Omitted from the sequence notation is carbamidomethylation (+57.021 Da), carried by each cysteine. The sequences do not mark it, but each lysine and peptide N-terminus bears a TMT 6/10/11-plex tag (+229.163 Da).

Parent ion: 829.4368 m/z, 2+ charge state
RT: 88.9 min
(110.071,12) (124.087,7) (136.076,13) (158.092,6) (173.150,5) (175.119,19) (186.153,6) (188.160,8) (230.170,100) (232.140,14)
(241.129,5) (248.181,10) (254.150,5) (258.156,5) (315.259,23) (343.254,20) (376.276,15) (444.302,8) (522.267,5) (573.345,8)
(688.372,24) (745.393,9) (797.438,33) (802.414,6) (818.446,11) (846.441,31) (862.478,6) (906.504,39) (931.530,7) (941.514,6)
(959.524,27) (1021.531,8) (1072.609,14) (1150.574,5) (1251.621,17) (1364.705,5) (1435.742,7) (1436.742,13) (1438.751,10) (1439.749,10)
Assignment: ITEDGTLLYTM(ox)R [near certain, 99%]
Modified residues: oxidation on M11
Formula: C69[13C]4H121N16[15N]O24S
Calculated monoisotopic mass: 1656.8596 Da
Error: -0.3 ppm
Protein's organism: Mus musculus
Order taken from the database: Y9-M11
Matched peaks:
mz,ion
136.076,imm(Y)
158.092,y1-NH3
175.119,y1
230.170,tag ion
258.156,y2-CH4SO
315.259,a1
343.254,b1
444.302,b2
522.267,y4-CH4SO
573.345,b3
688.372,b4
745.393,b5
797.438,parent-CH4SO++
818.446,a6
846.441,b6
906.504,y8-CH4SO
931.530,a7
941.514,b7-H2O
959.524,b7
1021.531,y9-CH4SO
1072.609,b8
1150.574,y10-CH4SO
1251.621,y11-CH4SO

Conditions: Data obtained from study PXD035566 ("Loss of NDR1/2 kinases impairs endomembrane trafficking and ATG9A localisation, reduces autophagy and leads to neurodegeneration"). The biological material was derived from Mus musculus. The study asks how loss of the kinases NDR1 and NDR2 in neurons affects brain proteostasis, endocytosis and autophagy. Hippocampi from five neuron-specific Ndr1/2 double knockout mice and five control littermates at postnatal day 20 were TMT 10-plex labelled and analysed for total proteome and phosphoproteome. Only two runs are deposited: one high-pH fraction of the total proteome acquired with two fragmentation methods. Conditions of this sample: strain: C57BL/6J background; material: hippocampus; time: postnatal day 20; extract: total proteome (phospho-enrichment flow-through), high-pH reversed-phase fraction; tmt mix: 5 control and 5 Ndr1/2 double knockout hippocampi; fraction: high-pH fraction 4. Protein digestion was performed with trypsin. Instrument: Orbitrap Eclipse; fragmentation: HCD.